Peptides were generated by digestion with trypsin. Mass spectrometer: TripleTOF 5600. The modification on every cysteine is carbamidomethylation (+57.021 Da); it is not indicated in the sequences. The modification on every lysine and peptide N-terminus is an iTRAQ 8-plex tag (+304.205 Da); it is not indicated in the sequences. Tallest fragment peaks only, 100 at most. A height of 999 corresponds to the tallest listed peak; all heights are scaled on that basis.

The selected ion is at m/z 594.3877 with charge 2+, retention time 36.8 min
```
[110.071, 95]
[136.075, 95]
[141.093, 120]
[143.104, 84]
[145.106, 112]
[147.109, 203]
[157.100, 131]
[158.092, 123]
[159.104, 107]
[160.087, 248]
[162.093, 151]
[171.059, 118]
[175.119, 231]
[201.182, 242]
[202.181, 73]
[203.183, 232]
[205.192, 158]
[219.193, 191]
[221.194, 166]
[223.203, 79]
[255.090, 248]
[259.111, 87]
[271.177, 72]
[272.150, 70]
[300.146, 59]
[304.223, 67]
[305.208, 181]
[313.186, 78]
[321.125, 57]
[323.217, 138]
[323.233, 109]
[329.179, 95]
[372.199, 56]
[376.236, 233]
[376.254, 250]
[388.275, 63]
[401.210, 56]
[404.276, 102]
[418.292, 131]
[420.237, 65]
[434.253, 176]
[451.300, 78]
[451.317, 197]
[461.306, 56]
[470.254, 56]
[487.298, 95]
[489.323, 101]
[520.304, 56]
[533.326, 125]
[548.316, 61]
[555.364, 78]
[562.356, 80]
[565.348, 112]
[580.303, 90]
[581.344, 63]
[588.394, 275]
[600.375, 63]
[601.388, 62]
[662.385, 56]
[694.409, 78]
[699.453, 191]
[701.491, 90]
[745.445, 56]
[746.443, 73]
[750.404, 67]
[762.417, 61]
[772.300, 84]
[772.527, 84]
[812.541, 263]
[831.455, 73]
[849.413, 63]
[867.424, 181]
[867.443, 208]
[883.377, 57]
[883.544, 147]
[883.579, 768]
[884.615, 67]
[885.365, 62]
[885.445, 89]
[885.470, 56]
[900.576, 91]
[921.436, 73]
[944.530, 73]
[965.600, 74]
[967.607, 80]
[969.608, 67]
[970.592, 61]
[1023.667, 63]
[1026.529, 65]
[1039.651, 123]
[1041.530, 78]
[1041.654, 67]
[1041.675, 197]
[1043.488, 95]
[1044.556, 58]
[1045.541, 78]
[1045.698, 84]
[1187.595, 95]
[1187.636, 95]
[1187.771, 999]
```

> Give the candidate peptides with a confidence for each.
* ALVLAQIR - 99%

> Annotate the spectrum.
{"y1-NH3": 158.09, "y1": 175.12, "y2-NH3": 271.18, "b1": 376.25, "y4": 487.30, "b3": 588.39, "y5": 600.38, "y6": 699.45, "b4": 701.49, "b5": 772.53, "y7": 812.54, "b6-NH3": 883.54, "b6": 900.58}

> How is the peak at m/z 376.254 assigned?
m/z 376.254 is labelled b1, which refers to the first residue (A), charge 1+.

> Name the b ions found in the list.
b1, b3, b4, b5 and b6.

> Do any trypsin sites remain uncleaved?
No.

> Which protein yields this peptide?
Elongator complex protein 1 (Elp1, Q7TT37), residues 724 to 731.